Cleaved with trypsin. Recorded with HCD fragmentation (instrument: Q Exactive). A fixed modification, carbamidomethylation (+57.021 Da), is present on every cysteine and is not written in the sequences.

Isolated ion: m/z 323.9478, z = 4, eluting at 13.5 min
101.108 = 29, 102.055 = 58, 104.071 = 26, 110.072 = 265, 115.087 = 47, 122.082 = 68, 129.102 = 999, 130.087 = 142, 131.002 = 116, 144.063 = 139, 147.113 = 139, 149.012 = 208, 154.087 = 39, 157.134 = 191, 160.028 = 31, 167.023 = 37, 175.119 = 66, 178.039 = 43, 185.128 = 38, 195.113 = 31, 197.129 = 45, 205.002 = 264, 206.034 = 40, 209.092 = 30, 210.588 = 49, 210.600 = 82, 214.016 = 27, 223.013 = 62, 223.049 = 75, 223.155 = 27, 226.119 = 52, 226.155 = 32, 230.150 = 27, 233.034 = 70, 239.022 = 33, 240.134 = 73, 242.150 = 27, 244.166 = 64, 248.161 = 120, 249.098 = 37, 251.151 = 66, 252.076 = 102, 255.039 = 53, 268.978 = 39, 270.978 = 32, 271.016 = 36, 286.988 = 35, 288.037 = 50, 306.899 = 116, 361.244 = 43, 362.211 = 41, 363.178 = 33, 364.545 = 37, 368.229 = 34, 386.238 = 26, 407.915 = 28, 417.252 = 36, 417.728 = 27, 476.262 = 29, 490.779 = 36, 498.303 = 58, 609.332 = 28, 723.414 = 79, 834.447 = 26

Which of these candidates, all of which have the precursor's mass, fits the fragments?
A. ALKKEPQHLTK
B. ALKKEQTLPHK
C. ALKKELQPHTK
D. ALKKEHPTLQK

A. Count of matched b and y ions: 9 for A, 6 for B, 7 for C and 6 for D.

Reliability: 99%
Fragment matches: y1+ 147.11, y2+ 248.16, y3+ 361.24, y4+ 498.30, y6+ 723.41, y6++ 362.21, y8++ 490.78, y10+++ 407.92, b2+ 185.13, y1-H2O+ 129.10, y1-NH3+ 130.09, y2-H2O+ 230.15, y5-NH3+ 609.33, y7-H2O+ 834.45, y7-H2O++ 417.73, a2+ 157.13, internal-PQH 363.18, internal-KKE-H2O 368.23, internal-KKE 386.24, internal-PQHL 476.26, imm. K 101.11, imm. E 102.06, imm. H 110.07